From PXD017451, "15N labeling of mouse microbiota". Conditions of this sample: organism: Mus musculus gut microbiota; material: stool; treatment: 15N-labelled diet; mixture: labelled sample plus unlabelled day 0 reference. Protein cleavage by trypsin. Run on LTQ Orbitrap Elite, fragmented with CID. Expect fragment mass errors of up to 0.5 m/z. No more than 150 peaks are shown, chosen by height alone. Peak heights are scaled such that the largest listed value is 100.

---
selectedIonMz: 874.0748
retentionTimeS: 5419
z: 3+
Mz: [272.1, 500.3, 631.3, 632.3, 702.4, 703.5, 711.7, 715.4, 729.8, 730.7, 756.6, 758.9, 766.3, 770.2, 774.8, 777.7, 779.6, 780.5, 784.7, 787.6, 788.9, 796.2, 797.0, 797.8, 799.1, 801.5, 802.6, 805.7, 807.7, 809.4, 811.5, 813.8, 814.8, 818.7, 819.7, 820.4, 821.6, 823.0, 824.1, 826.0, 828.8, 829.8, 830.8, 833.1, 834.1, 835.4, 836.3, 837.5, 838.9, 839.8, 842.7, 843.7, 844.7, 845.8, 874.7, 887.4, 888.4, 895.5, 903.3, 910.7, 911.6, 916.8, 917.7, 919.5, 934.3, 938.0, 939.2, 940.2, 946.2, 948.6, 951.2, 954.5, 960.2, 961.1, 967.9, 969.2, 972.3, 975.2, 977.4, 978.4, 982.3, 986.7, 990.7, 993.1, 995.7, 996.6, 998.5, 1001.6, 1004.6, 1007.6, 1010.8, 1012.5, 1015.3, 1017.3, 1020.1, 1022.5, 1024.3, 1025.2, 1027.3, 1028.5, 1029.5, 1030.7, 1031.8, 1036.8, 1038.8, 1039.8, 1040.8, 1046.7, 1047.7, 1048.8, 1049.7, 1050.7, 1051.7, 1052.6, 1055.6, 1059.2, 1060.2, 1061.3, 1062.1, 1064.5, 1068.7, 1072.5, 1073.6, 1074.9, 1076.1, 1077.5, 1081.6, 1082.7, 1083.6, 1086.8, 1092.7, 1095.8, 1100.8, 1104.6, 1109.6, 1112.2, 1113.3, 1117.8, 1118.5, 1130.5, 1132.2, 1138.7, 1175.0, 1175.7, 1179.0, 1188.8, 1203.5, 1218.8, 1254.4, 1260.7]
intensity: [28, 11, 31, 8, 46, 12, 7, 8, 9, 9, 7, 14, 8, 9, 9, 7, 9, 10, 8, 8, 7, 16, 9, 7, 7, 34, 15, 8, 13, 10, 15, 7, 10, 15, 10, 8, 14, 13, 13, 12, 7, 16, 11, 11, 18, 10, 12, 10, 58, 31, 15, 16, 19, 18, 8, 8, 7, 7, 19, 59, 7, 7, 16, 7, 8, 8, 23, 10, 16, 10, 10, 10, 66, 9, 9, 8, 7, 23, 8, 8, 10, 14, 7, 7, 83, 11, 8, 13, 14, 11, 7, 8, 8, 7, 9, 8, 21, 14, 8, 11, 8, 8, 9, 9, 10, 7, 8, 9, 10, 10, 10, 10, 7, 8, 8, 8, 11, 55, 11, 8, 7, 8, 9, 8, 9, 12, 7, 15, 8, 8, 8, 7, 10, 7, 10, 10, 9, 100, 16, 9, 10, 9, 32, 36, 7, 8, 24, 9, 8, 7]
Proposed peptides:
  IAC(+57.02)DLVDEGHKTEEEAVAMIDPR and a sodium ion in place of a proton (+21.982 Da), position not fixed by the fragments (probable)
Precursor neutral mass: 2619.203 Da
Peak labels:
* 272.1 = y(2)
* 500.3 = y(4)
* 631.3 = y(5)
* 632.3 = y(5) isotope
* 702.4 = y(6)
* 703.5 = y(6) isotope
* 801.5 = y(7)
* 802.6 = y(7) isotope
* 910.7 = b(16)++
* 917.7 = y(16)++
* 960.2 = b(17)++
* 975.2 = y(17)++
* 977.4 = b(9)-H2O
* 995.7 = b(18)++
* 1001.6 = y(9)
* 1061.3 = b(19)++
* 1117.8 = b(20)++
* 1130.5 = y(10)
* 1138.7 = y(20)++
* 1175.0 = b(21)++
* 1218.8 = y(21)++
* 1260.7 = b(11)